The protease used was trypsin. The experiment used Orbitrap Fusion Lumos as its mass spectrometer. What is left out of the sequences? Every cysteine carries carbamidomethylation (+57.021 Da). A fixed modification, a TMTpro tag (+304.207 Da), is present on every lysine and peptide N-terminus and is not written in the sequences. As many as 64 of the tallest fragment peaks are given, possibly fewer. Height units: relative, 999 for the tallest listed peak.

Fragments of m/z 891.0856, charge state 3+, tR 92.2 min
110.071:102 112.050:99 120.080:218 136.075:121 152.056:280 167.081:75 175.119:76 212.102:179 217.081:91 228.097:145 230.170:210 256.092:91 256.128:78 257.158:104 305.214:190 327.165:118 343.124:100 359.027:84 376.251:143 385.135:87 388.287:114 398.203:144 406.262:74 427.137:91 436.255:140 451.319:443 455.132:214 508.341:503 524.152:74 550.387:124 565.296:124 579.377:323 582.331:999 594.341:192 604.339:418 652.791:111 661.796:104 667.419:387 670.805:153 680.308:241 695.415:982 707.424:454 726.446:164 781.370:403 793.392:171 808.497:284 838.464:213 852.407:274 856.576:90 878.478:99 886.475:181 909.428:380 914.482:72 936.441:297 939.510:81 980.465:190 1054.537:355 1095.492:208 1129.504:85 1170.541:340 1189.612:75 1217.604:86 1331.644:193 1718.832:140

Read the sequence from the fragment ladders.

The neutral mass calculated from the precursor m/z 891.0856 and charge 3+ is 2670.235 Da.

The y ladder begins at 19.018 (water plus a proton) and is read from the C-terminus:
y1 451.319: +432.301 = K(+304.21)
y2 508.341: +57.022 = G
y3 579.377: +71.036 = A
y4 726.446: +147.069 = F
y5 886.475: +160.029 = C(+57.02)
y6 1129.504: +243.029 = Y(+79.97)
The gap from the last y ion to the whole peptide (MH+) is 1541.74, which corresponds to an unread stretch

For the b series, read from the N-terminus and start from a proton (1.007):
b1 406.262: +405.255 = T with the terminal +304.21
b3 594.341: +188.079 = a gap that fits G + M, or S + T (order open)
b4 707.424: +113.083 = L/I
b5 838.464: +131.040 = M
b6 939.510: +101.046 = T
b7 1054.537: +115.027 = D
b8 1217.604: +163.067 = Y
b9 1331.644: +114.040 = N

Given the precursor mass, the b ion at 1331.644 and the y ion at 1129.504 break bonds that are 211.10 apart: a gap that fits N + P (order open)

Result: T[gap 188.079]LMTDYN[gap 211.10]Y[Phospho]CFAGK, incomplete where a mass is shown. Each L may be isoleucine.

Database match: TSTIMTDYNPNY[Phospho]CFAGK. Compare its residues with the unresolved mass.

Gap 188.079 -> ST (188.080)
Gap 211.10 -> PN (211.096)
Peptide mass: 2670.236 Da (calculated).

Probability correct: 0.99
Peak labels:
- 508.341: y(2)
- 707.424: b(4)
- 451.319: y(1)
- 1054.537: b(7)
- 579.377: y(3)
- 120.080: immonium F
- 455.132: internal PNY[Phospho]
- 838.464: b(5)
- 1331.644: b(9)
- 594.341: b(3)
- 305.214: cleaved tag
- 886.475: y(5)
- 726.446: y(4)
- 670.805: y(8)^2
- 136.075: immonium Y
- 1217.604: b(8)
- 1129.504: y(6)
- 939.510: b(6)
- 1189.612: a(8)
- 406.262: b(1)